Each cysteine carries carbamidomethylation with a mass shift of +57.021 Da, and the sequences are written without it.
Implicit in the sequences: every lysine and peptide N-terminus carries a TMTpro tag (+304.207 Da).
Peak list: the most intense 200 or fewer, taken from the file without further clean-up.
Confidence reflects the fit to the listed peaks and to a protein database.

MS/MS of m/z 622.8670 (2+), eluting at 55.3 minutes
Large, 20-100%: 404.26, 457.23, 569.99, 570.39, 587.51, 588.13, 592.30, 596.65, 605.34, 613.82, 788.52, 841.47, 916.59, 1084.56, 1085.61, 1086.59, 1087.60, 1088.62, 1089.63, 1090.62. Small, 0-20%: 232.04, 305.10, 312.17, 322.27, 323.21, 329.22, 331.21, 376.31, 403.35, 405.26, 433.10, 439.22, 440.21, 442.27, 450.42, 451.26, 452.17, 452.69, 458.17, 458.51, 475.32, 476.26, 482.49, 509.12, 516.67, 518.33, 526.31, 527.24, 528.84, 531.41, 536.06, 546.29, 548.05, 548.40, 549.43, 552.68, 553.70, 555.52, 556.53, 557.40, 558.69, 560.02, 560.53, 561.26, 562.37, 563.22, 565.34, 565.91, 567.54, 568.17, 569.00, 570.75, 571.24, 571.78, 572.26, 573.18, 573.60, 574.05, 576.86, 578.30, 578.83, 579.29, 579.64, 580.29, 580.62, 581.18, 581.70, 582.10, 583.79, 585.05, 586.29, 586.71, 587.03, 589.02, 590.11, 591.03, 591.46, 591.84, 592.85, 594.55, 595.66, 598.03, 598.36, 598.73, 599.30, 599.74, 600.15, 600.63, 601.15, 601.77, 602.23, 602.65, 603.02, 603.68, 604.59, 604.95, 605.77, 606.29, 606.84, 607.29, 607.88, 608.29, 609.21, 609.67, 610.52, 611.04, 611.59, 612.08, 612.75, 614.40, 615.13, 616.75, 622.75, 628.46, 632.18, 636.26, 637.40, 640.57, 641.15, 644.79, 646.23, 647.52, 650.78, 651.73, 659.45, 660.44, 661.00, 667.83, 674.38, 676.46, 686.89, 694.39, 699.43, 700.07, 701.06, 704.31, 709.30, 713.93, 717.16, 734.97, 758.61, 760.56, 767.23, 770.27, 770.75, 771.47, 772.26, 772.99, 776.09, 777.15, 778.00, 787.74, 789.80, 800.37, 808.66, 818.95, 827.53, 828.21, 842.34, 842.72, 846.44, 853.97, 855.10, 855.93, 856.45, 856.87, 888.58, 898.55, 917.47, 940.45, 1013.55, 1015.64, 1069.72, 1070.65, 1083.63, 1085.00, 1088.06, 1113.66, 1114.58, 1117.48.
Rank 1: VAALEQPGR (near certain)
Calculated monoisotopic mass: 1243.7209 Da
Mass error: -1.2 ppm
Bonds covered: 8 of 8
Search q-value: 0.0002
From protein: Malonyl CoA-acyl carrier protein transacylase (KY5_7335, A0A291QLL4)
Neutral mass: 1243.719 Da
Residues whose order the peaks leave open: none
Fragment matches:
312.17	y3-NH3
329.22	y3
376.31	a1
404.26	b1
405.26	b1 M+1
439.22	y4-H2O
457.23	y4
458.17	y4 M+1
475.32	b2
476.26	b2 M+1
518.33	a3
546.29	b3
613.82	precursor-H2O²⁺
659.45	b4
660.44	b4 M+1
699.43	y6
788.52	b5
841.47	y8
842.34	y8 M+1
898.55	b6-H2O
916.59	b6
917.47	b6 M+1
1013.55	b7
1070.65	b8

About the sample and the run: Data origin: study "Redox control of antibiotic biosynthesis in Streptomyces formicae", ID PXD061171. Taxonomy: Streptomyces formicae. The sample: material: whole-cell biomass; medium: SFM agar; time: 5 days growth. Digestion: trypsin. Peptides were fragmented with CID and the spectra were recorded on Orbitrap Eclipse. Fragment masses are of low resolution, good to about 0.5 m/z.